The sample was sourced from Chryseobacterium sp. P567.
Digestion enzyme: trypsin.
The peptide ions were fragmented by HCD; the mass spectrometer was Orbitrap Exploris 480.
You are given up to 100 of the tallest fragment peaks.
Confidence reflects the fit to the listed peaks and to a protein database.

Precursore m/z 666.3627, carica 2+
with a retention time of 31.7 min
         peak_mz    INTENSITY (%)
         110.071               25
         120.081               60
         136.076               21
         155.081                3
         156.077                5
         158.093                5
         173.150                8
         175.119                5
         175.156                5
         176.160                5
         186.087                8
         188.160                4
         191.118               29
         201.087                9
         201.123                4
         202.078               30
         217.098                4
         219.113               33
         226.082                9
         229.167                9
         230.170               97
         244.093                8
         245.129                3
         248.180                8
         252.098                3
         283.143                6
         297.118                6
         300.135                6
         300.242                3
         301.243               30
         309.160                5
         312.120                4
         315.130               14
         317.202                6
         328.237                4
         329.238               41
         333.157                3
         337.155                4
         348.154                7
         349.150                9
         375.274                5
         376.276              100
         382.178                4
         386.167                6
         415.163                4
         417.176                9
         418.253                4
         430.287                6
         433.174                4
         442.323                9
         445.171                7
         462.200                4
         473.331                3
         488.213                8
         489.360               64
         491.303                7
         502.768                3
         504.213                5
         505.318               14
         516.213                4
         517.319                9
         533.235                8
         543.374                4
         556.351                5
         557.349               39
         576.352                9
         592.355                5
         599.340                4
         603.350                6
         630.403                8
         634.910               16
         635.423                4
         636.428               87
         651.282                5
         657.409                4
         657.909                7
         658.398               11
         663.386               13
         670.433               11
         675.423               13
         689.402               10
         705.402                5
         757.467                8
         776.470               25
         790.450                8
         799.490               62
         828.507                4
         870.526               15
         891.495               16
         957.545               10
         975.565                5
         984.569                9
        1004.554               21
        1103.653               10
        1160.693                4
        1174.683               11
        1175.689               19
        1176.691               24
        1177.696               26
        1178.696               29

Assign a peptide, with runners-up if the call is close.
FAENAYFIK[TMT6plex] [99%]

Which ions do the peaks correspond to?
- y1, 376.276
- y2, 489.360
- y3, 636.428
- y4, 799.490
- y5, 870.526
- y6, 984.569
- b2, 219.113
- b3, 348.154
- b4, 462.200
- b5, 533.235
- b4-NH3, 445.171
- b5-NH3, 516.213
- a2, 191.118
- AEN-H2O internal, 297.118
- AEN internal, 315.130
- NAY internal, 349.150
- AYF internal, 382.178
- AENA internal, 386.167
- imm. F, 120.081
- imm. Y, 136.076
- whole tag, 230.170

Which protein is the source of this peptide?
Tryptophanase (EG352_14245, A0A3G5YXF0, Chryseobacterium indologenes), residues 219 to 227 (shared; other genes: 2).

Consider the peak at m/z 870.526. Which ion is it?
mz=870.526; ion=y5; description=the last 5 residues (AYFIK), charge 1+

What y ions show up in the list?
y1, y2, y3, y4, y5 and y6.

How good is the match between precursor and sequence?
From the calculated m/z, 666.3635, an error of -1.2 ppm follows.